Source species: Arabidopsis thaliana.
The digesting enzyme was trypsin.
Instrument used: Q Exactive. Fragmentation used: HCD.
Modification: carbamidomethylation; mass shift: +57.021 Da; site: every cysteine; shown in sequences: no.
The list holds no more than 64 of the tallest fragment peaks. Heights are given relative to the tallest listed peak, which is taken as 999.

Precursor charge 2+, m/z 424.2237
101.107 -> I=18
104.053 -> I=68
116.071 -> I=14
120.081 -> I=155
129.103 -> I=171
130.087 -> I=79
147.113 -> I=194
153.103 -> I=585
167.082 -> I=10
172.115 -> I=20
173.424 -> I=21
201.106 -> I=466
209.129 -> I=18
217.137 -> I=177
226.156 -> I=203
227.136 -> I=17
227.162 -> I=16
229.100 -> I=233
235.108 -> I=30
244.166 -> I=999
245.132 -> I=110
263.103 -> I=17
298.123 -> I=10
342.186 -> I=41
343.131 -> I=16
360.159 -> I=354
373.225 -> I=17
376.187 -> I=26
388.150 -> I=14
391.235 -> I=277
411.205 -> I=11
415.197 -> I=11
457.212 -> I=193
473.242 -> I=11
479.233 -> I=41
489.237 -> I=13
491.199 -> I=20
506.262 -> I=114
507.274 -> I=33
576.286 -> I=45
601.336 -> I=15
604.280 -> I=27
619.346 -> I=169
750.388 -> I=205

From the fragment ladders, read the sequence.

Since the precursor at m/z 424.2237 has charge 2+, its neutral mass is 846.433 Da.

y ladder, starting at 19.018 for water plus a proton, read from the C-terminus:
y1 147.113: +128.095 = K
y2 244.166: +97.053 = P
y3 391.235: +147.069 = F
y4 506.262: +115.027 = D
y5 619.346: +113.084 = L/I
y6 750.388: +131.042 = M
From the end of the y ladder to the whole peptide (MH+): 97.05 = P

b ladder from the N-terminus, baseline proton = 1.007:
b2 229.100: +228.093 = a gap, perhaps D + L/I, or E + V, or M + P, or N + N
b3 342.186: +113.086 = L/I
b4 457.212: +115.026 = D
b5 604.280: +147.068 = F
Between the last b ion and the whole peptide (MH+ - H2O): 225.15 = a gap, perhaps K + P

matched_peptide = PMIDFPK; calculated_mass = 846.431 Da. Caveat: nothing in these steps tells L from I.

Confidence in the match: 99%
Peaks accounted for:
147.113  y1+
244.166  y2+
391.235  y3+
506.262  y4+
619.346  y5+
750.388  y6+
229.100  b2+
342.186  b3+
457.212  b4+
604.280  b5+
129.103  y1-H2O+
130.087  y1-NH3+
226.156  y2-H2O+
373.225  y3-H2O+
489.237  y4-NH3+
601.336  y5-H2O+
201.106  a2+
576.286  a5+
217.137  MI-CO internal
235.108  DF-CO internal
245.132  MI internal
263.103  DF internal
360.159  MID internal
376.187  IDF internal
473.242  IDFP internal
101.107  K immonium
104.053  M immonium
120.081  F immonium